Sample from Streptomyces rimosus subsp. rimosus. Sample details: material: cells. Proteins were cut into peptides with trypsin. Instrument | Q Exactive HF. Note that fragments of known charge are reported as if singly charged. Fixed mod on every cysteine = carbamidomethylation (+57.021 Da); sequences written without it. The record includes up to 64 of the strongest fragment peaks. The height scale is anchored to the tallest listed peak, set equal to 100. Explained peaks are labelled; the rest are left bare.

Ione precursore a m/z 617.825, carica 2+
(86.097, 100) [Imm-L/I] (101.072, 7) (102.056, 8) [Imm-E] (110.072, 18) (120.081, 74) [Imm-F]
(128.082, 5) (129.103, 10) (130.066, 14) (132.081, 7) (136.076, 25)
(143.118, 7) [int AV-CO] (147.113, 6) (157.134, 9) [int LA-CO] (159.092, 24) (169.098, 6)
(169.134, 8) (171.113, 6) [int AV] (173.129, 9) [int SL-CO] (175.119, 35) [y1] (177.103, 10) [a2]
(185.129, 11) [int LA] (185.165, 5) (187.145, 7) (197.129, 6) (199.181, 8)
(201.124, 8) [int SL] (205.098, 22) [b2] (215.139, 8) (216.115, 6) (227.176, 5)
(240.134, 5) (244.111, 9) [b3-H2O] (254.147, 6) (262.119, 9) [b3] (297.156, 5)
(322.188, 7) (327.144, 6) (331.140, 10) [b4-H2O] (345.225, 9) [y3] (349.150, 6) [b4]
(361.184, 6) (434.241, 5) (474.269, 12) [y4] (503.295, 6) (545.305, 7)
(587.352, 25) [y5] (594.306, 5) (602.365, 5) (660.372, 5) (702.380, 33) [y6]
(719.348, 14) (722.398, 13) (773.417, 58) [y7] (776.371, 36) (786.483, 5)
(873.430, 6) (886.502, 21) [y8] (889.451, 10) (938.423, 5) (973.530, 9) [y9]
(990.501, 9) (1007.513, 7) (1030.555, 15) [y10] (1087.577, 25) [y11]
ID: FGGSLADLEAVR [high]
Mods: none
Elemental formula: C54H87N15O18
Calculated mass: 1233.6354 Da
Cleavages seen: 10 of 11
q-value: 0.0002
Protein: Indole-3-glycerol phosphate synthase (trpC2, A0ABY3Z8V8)
Protein positions: 95-106
Taxon: Streptomyces rimosus
Neutral mass: 1233.635 Da
Order not shown by the fragments: A10-V11